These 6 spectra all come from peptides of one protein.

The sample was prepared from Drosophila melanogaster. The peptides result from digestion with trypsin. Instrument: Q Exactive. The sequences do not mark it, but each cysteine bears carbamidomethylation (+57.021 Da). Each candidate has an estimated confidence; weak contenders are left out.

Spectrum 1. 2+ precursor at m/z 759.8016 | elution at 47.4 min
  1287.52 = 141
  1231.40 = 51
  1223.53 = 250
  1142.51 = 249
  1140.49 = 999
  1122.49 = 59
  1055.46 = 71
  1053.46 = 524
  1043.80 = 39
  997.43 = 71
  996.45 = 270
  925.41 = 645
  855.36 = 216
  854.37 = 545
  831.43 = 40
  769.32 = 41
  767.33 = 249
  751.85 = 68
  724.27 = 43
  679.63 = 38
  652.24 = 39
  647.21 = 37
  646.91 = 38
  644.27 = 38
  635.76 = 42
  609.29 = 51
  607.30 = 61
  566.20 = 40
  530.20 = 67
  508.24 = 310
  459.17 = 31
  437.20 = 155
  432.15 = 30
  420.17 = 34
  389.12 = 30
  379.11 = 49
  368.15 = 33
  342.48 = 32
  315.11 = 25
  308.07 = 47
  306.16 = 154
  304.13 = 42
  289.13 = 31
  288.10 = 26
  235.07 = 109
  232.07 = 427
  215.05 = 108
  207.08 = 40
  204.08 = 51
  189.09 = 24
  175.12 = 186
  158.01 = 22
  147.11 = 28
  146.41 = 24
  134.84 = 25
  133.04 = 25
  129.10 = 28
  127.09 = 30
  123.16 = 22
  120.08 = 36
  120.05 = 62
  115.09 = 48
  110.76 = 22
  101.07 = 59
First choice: ACM[Oxidation]SGAASCVAMMR, 99%
Fragment assignments:
  1287.52 = 141 [y12]
  1231.40 = 51 [none]
  1223.53 = 250 [y12-CH4SO]
  1142.51 = 249 [none]
  1140.49 = 999 [y11]
  1122.49 = 59 [y11-H2O]
  1055.46 = 71 [none]
  1053.46 = 524 [y10]
  1043.80 = 39 [none]
  997.43 = 71 [none]
  996.45 = 270 [y9]
  925.41 = 645 [y8]
  855.36 = 216 [none]
  854.37 = 545 [y7]
  831.43 = 40 [none]
  769.32 = 41 [none]
  767.33 = 249 [y6]
  751.85 = 68 [none]
  724.27 = 43 [y13++]
  679.63 = 38 [none]
  652.24 = 39 [none]
  647.21 = 37 [none]
  646.91 = 38 [none]
  644.27 = 38 [y12++]
  635.76 = 42 [y12-NH3++]
  609.29 = 51 [none]
  607.30 = 61 [y5]
  566.20 = 40 [none]
  530.20 = 67 [b6-CH4SO]
  508.24 = 310 [y4]
  459.17 = 31 [b5-CH4SO]
  437.20 = 155 [y3]
  432.15 = 30 [none]
  420.17 = 34 [y3-NH3]
  389.12 = 30 [none]
  379.11 = 49 [b3]
  368.15 = 33 [none]
  342.48 = 32 [none]
  315.11 = 25 [b3-CH4SO]
  308.07 = 47 [int CM[Oxidation]]
  306.16 = 154 [y2]
  304.13 = 42 [none]
  289.13 = 31 [y2-NH3]
  288.10 = 26 [none]
  235.07 = 109 [int M[Oxidation]S]
  232.07 = 427 [b2]
  215.05 = 108 [none]
  207.08 = 40 [int M[Oxidation]S-CO]
  204.08 = 51 [a2]
  189.09 = 24 [none]
  175.12 = 186 [y1]
  158.01 = 22 [none]
  147.11 = 28 [none]
  146.41 = 24 [none]
  134.84 = 25 [none]
  133.04 = 25 [imm C(cam)]
  129.10 = 28 [none]
  127.09 = 30 [none]
  123.16 = 22 [none]
  120.08 = 36 [none]
  120.05 = 62 [none]
  115.09 = 48 [none]
  110.76 = 22 [none]
  101.07 = 59 [none]

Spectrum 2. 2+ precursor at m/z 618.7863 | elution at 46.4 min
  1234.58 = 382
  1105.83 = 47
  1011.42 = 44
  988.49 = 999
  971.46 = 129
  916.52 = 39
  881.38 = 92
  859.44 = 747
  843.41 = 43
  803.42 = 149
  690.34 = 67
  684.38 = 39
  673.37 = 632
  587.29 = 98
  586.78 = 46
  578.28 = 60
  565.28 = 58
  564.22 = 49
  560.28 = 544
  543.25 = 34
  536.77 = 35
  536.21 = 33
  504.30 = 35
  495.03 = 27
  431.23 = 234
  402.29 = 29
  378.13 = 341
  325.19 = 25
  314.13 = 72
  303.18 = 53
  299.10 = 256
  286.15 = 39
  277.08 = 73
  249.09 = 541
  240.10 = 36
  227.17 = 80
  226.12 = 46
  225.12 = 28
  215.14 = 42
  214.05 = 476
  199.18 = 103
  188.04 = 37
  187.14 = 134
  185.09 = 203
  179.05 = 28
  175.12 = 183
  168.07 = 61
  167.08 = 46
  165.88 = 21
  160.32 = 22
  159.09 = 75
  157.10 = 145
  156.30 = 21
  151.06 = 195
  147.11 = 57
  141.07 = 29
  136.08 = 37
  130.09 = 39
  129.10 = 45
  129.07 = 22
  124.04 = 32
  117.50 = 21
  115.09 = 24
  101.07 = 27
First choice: TM[Oxidation]EWIEQQR, 99%
Fragment assignments:
  1234.58 = 382 [none]
  1105.83 = 47 [none]
  1011.42 = 44 [none]
  988.49 = 999 [y7]
  971.46 = 129 [y7-NH3]
  916.52 = 39 [none]
  881.38 = 92 [none]
  859.44 = 747 [y6]
  843.41 = 43 [none]
  803.42 = 149 [none]
  690.34 = 67 [none]
  684.38 = 39 [none]
  673.37 = 632 [y5]
  587.29 = 98 [none]
  586.78 = 46 [precursor-CH4SO++]
  578.28 = 60 [none]
  565.28 = 58 [none]
  564.22 = 49 [b4]
  560.28 = 544 [y4]
  543.25 = 34 [y4-NH3]
  536.77 = 35 [none]
  536.21 = 33 [a4]
  504.30 = 35 [none]
  495.03 = 27 [none]
  431.23 = 234 [y3]
  402.29 = 29 [none]
  378.13 = 341 [b3]
  325.19 = 25 [none]
  314.13 = 72 [b3-CH4SO]
  303.18 = 53 [y2]
  299.10 = 256 [none]
  286.15 = 39 [y2-NH3]
  277.08 = 73 [int M[Oxidation]E]
  249.09 = 541 [b2]
  240.10 = 36 [none]
  227.17 = 80 [none]
  226.12 = 46 [none]
  225.12 = 28 [none]
  215.14 = 42 [none]
  214.05 = 476 [none]
  199.18 = 103 [none]
  188.04 = 37 [none]
  187.14 = 134 [none]
  185.09 = 203 [b2-CH4SO]
  179.05 = 28 [none]
  175.12 = 183 [y1]
  168.07 = 61 [none]
  167.08 = 46 [none]
  165.88 = 21 [none]
  160.32 = 22 [none]
  159.09 = 75 [imm W]
  157.10 = 145 [none]
  156.30 = 21 [none]
  151.06 = 195 [none]
  147.11 = 57 [none]
  141.07 = 29 [none]
  136.08 = 37 [none]
  130.09 = 39 [none]
  129.10 = 45 [none]
  129.07 = 22 [none]
  124.04 = 32 [none]
  117.50 = 21 [none]
  115.09 = 24 [none]
  101.07 = 27 [imm Q]

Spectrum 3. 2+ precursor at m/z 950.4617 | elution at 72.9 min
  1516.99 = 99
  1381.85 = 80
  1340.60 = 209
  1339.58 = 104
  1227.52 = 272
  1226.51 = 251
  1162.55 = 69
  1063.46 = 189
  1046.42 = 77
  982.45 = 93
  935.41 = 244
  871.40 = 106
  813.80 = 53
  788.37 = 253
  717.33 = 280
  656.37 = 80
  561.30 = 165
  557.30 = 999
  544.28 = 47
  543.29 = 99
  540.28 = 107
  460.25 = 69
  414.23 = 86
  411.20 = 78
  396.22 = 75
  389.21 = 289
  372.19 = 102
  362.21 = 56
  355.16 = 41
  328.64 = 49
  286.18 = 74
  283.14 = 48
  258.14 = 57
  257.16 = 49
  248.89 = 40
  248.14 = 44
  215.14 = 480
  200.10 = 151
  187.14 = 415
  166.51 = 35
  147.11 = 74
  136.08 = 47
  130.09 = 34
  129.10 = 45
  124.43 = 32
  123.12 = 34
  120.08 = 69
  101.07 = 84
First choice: TLAQFLYQM[Oxidation]ACPANQK, 99%
Fragment assignments:
  1516.99 = 99 [none]
  1381.85 = 80 [none]
  1340.60 = 209 [none]
  1339.58 = 104 [none]
  1227.52 = 272 [none]
  1226.51 = 251 [y10]
  1162.55 = 69 [none]
  1063.46 = 189 [y9]
  1046.42 = 77 [y9-NH3]
  982.45 = 93 [none]
  935.41 = 244 [y8]
  871.40 = 106 [y8-CH4SO]
  813.80 = 53 [none]
  788.37 = 253 [y7]
  717.33 = 280 [y6]
  656.37 = 80 [b6-H2O]
  561.30 = 165 [b5]
  557.30 = 999 [y5]
  544.28 = 47 [b5-NH3]
  543.29 = 99 [b5-H2O]
  540.28 = 107 [y5-NH3]
  460.25 = 69 [y4]
  414.23 = 86 [b4]
  411.20 = 78 [int PANQ]
  396.22 = 75 [b4-H2O]
  389.21 = 289 [y3]
  372.19 = 102 [y3-NH3]
  362.21 = 56 [none]
  355.16 = 41 [none]
  328.64 = 49 [none]
  286.18 = 74 [b3]
  283.14 = 48 [int PAN]
  258.14 = 57 [y2-NH3]
  257.16 = 49 [y2-H2O]
  248.89 = 40 [none]
  248.14 = 44 [none]
  215.14 = 480 [b2]
  200.10 = 151 [int AQ]
  187.14 = 415 [a2]
  166.51 = 35 [none]
  147.11 = 74 [y1]
  136.08 = 47 [imm Y]
  130.09 = 34 [y1-NH3]
  129.10 = 45 [y1-H2O]
  124.43 = 32 [none]
  123.12 = 34 [none]
  120.08 = 69 [imm F]
  101.07 = 84 [imm Q]

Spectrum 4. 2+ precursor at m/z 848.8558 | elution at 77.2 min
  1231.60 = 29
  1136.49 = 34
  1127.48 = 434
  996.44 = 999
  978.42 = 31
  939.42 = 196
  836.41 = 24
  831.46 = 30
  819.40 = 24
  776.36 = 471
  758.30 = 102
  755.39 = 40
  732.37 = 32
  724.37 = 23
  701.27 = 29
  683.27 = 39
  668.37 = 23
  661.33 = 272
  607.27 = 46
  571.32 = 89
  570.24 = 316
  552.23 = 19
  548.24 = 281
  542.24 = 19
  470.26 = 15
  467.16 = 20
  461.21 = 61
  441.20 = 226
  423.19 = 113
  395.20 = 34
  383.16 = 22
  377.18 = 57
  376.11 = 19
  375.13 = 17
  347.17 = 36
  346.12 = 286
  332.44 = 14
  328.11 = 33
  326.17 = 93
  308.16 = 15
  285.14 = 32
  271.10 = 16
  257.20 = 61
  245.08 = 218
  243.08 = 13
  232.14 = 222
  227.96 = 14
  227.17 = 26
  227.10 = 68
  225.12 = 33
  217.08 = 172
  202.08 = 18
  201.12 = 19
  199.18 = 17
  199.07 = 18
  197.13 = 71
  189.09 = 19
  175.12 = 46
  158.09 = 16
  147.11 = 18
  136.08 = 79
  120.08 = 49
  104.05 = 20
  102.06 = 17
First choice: [Gln->pyro-Glu]-QITDEMGYDLSNDGR, 99%
Fragment assignments:
  1231.60 = 29 [none]
  1136.49 = 34 [none]
  1127.48 = 434 [y10]
  996.44 = 999 [y9]
  978.42 = 31 [y9-H2O]
  939.42 = 196 [y8]
  836.41 = 24 [none]
  831.46 = 30 [none]
  819.40 = 24 [none]
  776.36 = 471 [y7]
  758.30 = 102 [b7]
  755.39 = 40 [none]
  732.37 = 32 [none]
  724.37 = 23 [none]
  701.27 = 29 [b6]
  683.27 = 39 [b6-H2O]
  668.37 = 23 [none]
  661.33 = 272 [y6]
  607.27 = 46 [none]
  571.32 = 89 [none]
  570.24 = 316 [b5]
  552.23 = 19 [b5-H2O]
  548.24 = 281 [y5]
  542.24 = 19 [a5]
  470.26 = 15 [none]
  467.16 = 20 [int MGYD]
  461.21 = 61 [y4]
  441.20 = 226 [b4]
  423.19 = 113 [b4-H2O]
  395.20 = 34 [none]
  383.16 = 22 [none]
  377.18 = 57 [none]
  376.11 = 19 [int DEM]
  375.13 = 17 [none]
  347.17 = 36 [y3]
  346.12 = 286 [int TDE]
  332.44 = 14 [none]
  328.11 = 33 [int TDE-H2O]
  326.17 = 93 [b3]
  308.16 = 15 [b3-H2O]
  285.14 = 32 [none]
  271.10 = 16 [none]
  257.20 = 61 [none]
  245.08 = 218 [int DE]
  243.08 = 13 [none]
  232.14 = 222 [y2]
  227.96 = 14 [none]
  227.17 = 26 [none]
  227.10 = 68 [none]
  225.12 = 33 [b2]
  217.08 = 172 [int TD]
  202.08 = 18 [int SN]
  201.12 = 19 [int LS]
  199.18 = 17 [none]
  199.07 = 18 [int TD-H2O]
  197.13 = 71 [a2]
  189.09 = 19 [int TD-CO]
  175.12 = 46 [y1]
  158.09 = 16 [y1-NH3]
  147.11 = 18 [none]
  136.08 = 79 [imm Y]
  120.08 = 49 [none]
  104.05 = 20 [imm M]
  102.06 = 17 [imm E]

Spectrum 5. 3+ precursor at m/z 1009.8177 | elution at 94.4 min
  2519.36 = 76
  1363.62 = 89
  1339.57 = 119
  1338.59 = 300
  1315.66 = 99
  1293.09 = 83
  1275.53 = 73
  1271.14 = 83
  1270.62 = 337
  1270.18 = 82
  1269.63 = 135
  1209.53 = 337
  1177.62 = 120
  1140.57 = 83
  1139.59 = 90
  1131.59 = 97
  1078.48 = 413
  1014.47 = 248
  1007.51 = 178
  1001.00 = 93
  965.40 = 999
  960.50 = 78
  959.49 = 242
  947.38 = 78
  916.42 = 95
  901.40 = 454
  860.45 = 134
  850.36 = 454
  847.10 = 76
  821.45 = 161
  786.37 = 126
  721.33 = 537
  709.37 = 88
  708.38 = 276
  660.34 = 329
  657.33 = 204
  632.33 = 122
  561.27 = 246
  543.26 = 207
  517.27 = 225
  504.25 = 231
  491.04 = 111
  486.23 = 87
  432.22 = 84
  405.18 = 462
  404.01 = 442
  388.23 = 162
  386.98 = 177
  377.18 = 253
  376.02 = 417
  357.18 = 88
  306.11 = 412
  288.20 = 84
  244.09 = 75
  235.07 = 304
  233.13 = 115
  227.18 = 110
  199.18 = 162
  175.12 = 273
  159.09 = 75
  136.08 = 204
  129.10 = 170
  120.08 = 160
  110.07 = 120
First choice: SM[Oxidation]AVVGVGLEGIGFNELEMLDEGM[Oxidation]ENVR, 90%
Fragment assignments:
  2519.36 = 76 [none]
  1363.62 = 89 [none]
  1339.57 = 119 [none]
  1338.59 = 300 [none]
  1315.66 = 99 [b14-H2O]
  1293.09 = 83 [none]
  1275.53 = 73 [none]
  1271.14 = 83 [none]
  1270.62 = 337 [none]
  1270.18 = 82 [none]
  1269.63 = 135 [none]
  1209.53 = 337 [y10]
  1177.62 = 120 [none]
  1140.57 = 83 [none]
  1139.59 = 90 [none]
  1131.59 = 97 [none]
  1078.48 = 413 [y9]
  1014.47 = 248 [none]
  1007.51 = 178 [none]
  1001.00 = 93 [none]
  965.40 = 999 [y8]
  960.50 = 78 [none]
  959.49 = 242 [b10]
  947.38 = 78 [y8-H2O]
  916.42 = 95 [none]
  901.40 = 454 [y8-CH4SO]
  860.45 = 134 [none]
  850.36 = 454 [y7]
  847.10 = 76 [none]
  821.45 = 161 [none]
  786.37 = 126 [y7-CH4SO]
  721.33 = 537 [y6]
  709.37 = 88 [none]
  708.38 = 276 [none]
  660.34 = 329 [b7]
  657.33 = 204 [y6-CH4SO]
  632.33 = 122 [none]
  561.27 = 246 [b6]
  543.26 = 207 [b6-H2O]
  517.27 = 225 [y4]
  504.25 = 231 [b5]
  491.04 = 111 [none]
  486.23 = 87 [b5-H2O]
  432.22 = 84 [int IGFN]
  405.18 = 462 [b4]
  404.01 = 442 [none]
  388.23 = 162 [y3]
  386.98 = 177 [none]
  377.18 = 253 [a4]
  376.02 = 417 [none]
  357.18 = 88 [int NEL]
  306.11 = 412 [b3]
  288.20 = 84 [none]
  244.09 = 75 [int NE]
  235.07 = 304 [b2]
  233.13 = 115 [none]
  227.18 = 110 [none]
  199.18 = 162 [none]
  175.12 = 273 [y1]
  159.09 = 75 [none]
  136.08 = 204 [none]
  129.10 = 170 [none]
  120.08 = 160 [imm F]
  110.07 = 120 [none]

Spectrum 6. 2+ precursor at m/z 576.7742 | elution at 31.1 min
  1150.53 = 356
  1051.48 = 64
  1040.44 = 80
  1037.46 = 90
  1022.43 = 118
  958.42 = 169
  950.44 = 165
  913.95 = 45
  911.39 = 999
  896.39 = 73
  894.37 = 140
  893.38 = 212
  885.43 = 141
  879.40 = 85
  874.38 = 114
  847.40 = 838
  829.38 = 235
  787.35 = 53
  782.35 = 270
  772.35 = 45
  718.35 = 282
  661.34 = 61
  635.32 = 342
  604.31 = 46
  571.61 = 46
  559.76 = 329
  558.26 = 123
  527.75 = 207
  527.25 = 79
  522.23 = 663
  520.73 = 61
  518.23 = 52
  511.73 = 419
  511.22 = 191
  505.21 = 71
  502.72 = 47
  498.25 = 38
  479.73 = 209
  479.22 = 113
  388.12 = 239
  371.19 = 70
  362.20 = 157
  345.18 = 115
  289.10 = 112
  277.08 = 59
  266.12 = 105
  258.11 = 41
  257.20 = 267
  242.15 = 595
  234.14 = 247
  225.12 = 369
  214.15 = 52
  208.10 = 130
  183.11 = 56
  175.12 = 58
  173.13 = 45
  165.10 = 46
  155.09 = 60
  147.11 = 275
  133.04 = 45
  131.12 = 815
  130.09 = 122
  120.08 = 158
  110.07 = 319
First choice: LQEM[Oxidation]ICQSK, 99%
Fragment assignments:
  1150.53 = 356 [none]
  1051.48 = 64 [none]
  1040.44 = 80 [none]
  1037.46 = 90 [none]
  1022.43 = 118 [y8-NH3]
  958.42 = 169 [none]
  950.44 = 165 [none]
  913.95 = 45 [none]
  911.39 = 999 [y7]
  896.39 = 73 [none]
  894.37 = 140 [y7-NH3]
  893.38 = 212 [y7-H2O]
  885.43 = 141 [none]
  879.40 = 85 [none]
  874.38 = 114 [none]
  847.40 = 838 [y7-CH4SO]
  829.38 = 235 [none]
  787.35 = 53 [none]
  782.35 = 270 [y6]
  772.35 = 45 [none]
  718.35 = 282 [y6-CH4SO]
  661.34 = 61 [none]
  635.32 = 342 [y5]
  604.31 = 46 [none]
  571.61 = 46 [none]
  559.76 = 329 [none]
  558.26 = 123 [none]
  527.75 = 207 [none]
  527.25 = 79 [none]
  522.23 = 663 [y4]
  520.73 = 61 [none]
  518.23 = 52 [b4]
  511.73 = 419 [none]
  511.22 = 191 [y8-H2O++]
  505.21 = 71 [y4-NH3]
  502.72 = 47 [none]
  498.25 = 38 [none]
  479.73 = 209 [none]
  479.22 = 113 [none]
  388.12 = 239 [none]
  371.19 = 70 [b3]
  362.20 = 157 [y3]
  345.18 = 115 [y3-NH3]
  289.10 = 112 [int CQ]
  277.08 = 59 [int EM[Oxidation]]
  266.12 = 105 [none]
  258.11 = 41 [int QE]
  257.20 = 267 [none]
  242.15 = 595 [b2]
  234.14 = 247 [y2]
  225.12 = 369 [b2-NH3]
  214.15 = 52 [a2]
  208.10 = 130 [none]
  183.11 = 56 [none]
  175.12 = 58 [none]
  173.13 = 45 [none]
  165.10 = 46 [none]
  155.09 = 60 [none]
  147.11 = 275 [y1]
  133.04 = 45 [imm C(cam)]
  131.12 = 815 [none]
  130.09 = 122 [y1-NH3]
  120.08 = 158 [none]
  110.07 = 319 [none]

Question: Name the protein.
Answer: Cytosol aminopeptidase (S-Lap4, Q95R35).

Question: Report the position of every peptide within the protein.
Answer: LQEMICQSK (68-76), SMAVVGVGLEGIGFNELEMLDEGMENVR (96-123), TMEWIEQQR (237-245), ACMSGAASCVAMMR (304-317), QITDEMGYDLSNDGR (442-456), TLAQFLYQMACPANQK (509-524).

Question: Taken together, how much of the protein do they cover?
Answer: 91 of 524 amino acid residues (17%).